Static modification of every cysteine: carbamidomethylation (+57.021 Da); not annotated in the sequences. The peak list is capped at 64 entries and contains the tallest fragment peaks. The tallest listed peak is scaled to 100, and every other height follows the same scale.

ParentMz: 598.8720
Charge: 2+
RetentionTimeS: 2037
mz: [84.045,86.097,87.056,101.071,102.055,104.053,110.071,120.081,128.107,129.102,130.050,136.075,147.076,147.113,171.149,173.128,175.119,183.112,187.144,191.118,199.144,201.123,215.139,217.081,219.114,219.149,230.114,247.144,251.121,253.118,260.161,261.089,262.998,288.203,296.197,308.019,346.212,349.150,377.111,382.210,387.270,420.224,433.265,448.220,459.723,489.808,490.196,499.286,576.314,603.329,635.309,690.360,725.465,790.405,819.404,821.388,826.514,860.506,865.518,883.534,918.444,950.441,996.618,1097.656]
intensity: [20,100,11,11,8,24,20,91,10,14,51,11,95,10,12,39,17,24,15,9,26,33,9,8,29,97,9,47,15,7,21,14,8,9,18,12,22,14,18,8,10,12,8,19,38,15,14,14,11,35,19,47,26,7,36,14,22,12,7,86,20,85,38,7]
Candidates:
#1 VTLGTQPIVLR (prob. 0.99)
Modified residues: none
Elemental formula: C54H97N15O15
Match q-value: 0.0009
Protein match: DNA damage-binding protein 1 (NEZAVI_LOCUS2985, A0A9P0H362)
Protein's organism: Nezara viridula
Peak assignments:
* 175.119 = y1
* 288.203 = y2
* 387.270 = y3
* 725.465 = y6
* 826.514 = y7
* 883.534 = y8
* 996.618 = y9
* 1097.656 = y10
* 201.123 = b2
* 865.518 = y8-H2O
* 433.265 = y8-H2O^2+
* 489.808 = y9-H2O^2+
* 183.112 = b2-H2O
* 296.197 = b3-H2O
* 173.128 = a2
* 84.045 = Imm-Q-NH3
* 86.097 = Imm-L/I
* 101.071 = Imm-Q
Likely interfering peptide: FVMESPMISR, 2+, precursor 598.79. Ions: b2 247.144, y5 603.329, y6 690.360, y7 819.404, y8 950.441

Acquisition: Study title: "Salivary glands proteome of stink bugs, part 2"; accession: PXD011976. Source organism: Nezara viridula. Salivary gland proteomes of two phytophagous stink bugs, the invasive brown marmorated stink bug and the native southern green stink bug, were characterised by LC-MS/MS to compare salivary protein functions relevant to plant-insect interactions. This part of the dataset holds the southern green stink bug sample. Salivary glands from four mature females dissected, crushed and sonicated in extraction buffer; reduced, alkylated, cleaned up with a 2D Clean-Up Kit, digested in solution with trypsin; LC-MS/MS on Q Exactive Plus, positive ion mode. Recorded for this sample: material: salivary glands; sex and stage: mature female; extract: soluble protein extract, trypsin digest. Enzyme used for proteolysis: trypsin. Run on Q Exactive Plus.